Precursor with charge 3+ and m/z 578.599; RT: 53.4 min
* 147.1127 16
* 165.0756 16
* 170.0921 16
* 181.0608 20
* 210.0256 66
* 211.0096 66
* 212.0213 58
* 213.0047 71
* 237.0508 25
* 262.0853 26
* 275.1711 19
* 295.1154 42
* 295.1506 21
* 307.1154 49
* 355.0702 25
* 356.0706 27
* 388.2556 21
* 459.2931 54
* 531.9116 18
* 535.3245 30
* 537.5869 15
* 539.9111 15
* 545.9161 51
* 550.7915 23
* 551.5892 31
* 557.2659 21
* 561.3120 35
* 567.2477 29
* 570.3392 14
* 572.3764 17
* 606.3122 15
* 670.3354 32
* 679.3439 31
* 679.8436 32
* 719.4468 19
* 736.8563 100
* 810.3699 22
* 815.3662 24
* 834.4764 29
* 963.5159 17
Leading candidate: NM[Oxidation]DEQHEDFLALQK
Assignment confidence: near certain
Close rivals: none close
Formula: C73H112N20O27S; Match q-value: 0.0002; Species: Dehalococcoides mccartyi
Fragment assignments: 147.1127 = y1, 275.1711 = y2, 388.2556 = y3, 459.2931 = y4, 572.3764 = y5, 719.4468 = y6, 834.4764 = y7, 963.5159 = y8, 550.7915 = y9++, 679.3439 = y11++, 736.8563 = y12++, 810.3699 = y13++, 262.0853 = b2, 606.3122 = y10-NH3++, 670.3354 = y11-H2O++, 557.2659 = prec-CH4SO+++, 679.8436 = y11++ iso1

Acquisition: The sample analysed here came from Dehalococcoides mccartyi CBDB1. The study examines how the proteome and the lysine acetylome of the organohalide-respiring bacterium Dehalococcoides mccartyi strain CBDB1 change across growth phases when it grows on 1,2,3-trichlorobenzene. Triplicate cultures were harvested in exponential and stationary phase. A second experiment also covered the inoculum and a control culture without electron acceptor, alongside transcript quantification of reductive dehalogenase genes. Urea lysis with freeze/thaw and sonication, DTT/IAA, trypsin digestion, C18 desalting; acetyl-lysine peptides enriched with PTMScan antibody beads; nanoLC C18 100 min gradient, Orbitrap Fusion or Q Exactive HF, HCD data-dependent acquisition. Sample conditions: strain: CBDB1; material: cells; medium: carbonate-buffered synthetic medium with acetate, hydrogen and 1,2,3-trichlorobenzene. The proteins underwent trypsin digestion.